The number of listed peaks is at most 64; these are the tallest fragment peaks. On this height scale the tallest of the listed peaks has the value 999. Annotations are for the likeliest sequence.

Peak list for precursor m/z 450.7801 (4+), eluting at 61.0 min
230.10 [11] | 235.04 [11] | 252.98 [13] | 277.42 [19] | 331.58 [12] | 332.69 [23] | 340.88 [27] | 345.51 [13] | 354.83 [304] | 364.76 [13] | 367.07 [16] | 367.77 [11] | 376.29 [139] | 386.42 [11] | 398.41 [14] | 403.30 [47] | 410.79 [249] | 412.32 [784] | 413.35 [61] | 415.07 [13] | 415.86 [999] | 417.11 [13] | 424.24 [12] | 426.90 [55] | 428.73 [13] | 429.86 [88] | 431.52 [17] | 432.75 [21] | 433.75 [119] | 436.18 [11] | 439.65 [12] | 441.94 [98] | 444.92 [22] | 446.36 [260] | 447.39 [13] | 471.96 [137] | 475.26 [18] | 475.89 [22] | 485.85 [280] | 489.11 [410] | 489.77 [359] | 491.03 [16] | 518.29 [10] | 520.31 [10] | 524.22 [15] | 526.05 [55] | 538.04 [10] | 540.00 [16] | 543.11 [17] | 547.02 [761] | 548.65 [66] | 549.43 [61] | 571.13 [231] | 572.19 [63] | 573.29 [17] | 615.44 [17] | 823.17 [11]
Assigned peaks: y(1) = 376.29; y(3)^2+ = 415.86; y(4)^2+ = 489.11; y(5)^2+ = 547.02; y(6)^3+ = 410.79; b(2) = 441.94; b(3) = 571.13; b(4)^2+ = 354.83; b(5)^2+ = 412.32; b(6)^2+ = 485.85; b(5)-H2O^2+ = 403.30; precursor-H2O^4+ = 446.36; b(3) iso1 = 572.19
Best candidate: [TMT6plex]-VLEHDFPK[TMT6plex]K[TMT6plex] (confidence 99%)
PTMs: a TMT 6/10/11-plex tag on the N-terminus, a TMT 6/10/11-plex tag on K8 and a TMT 6/10/11-plex tag on K9
Chemical formula: C76[13C]12H141N16[15N]3O20
Theoretical neutral mass: 1799.0914 Da
Explained intensity: 75%
Bond coverage: 6 of 8
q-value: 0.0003
Source protein: FERM domain-containing protein 4A (Frmd4a, Q8BIE6)
Residues the ladder does not order: V1-L2, P7-K8

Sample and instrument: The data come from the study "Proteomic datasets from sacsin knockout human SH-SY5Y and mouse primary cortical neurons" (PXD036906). This one is from Mus musculus. The proteins underwent trypsin digestion. For these spectra the fragmentation method was CID. Fragments were measured at unit resolution, so match them within 0.5 m/z.